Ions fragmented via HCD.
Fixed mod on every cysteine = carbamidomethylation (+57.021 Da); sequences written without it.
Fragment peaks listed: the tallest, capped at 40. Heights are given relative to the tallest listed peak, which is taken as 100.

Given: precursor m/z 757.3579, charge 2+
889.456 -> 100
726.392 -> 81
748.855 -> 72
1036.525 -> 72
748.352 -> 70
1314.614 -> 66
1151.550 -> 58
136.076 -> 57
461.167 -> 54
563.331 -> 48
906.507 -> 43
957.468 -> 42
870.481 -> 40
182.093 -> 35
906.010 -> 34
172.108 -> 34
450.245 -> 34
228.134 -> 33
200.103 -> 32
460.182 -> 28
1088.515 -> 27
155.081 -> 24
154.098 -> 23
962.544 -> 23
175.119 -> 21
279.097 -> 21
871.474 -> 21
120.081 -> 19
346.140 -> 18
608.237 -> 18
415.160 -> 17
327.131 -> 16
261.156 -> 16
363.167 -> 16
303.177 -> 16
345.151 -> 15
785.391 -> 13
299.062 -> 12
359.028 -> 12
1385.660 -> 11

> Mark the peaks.
y1 +R at 175.119; y2 +Q at 303.177; y3 +F at 450.245; y4 +L at 563.331; y5 +Y at 726.392; y6 +Y at 889.456; y7 +F at 1036.525; y8 +D at 1151.550; y9 +Y at 1314.614; y10 +A at 1385.660; b2 +QA at 200.103; b3 +Y at 363.167; b2-H2O at 182.093; b3-NH3 at 346.140; b4-H2O at 460.182; b4-NH3 at 461.167; b5-NH3 at 608.237; a2 at 172.108; precursor-H2O^2 at 748.352; internal YD at 279.097; internal YY at 327.131; imm. F at 120.081; imm. Y at 136.076; precursor-H2O^2+i at 748.855

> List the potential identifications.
{"QAYDFYYLFQR": 0.99}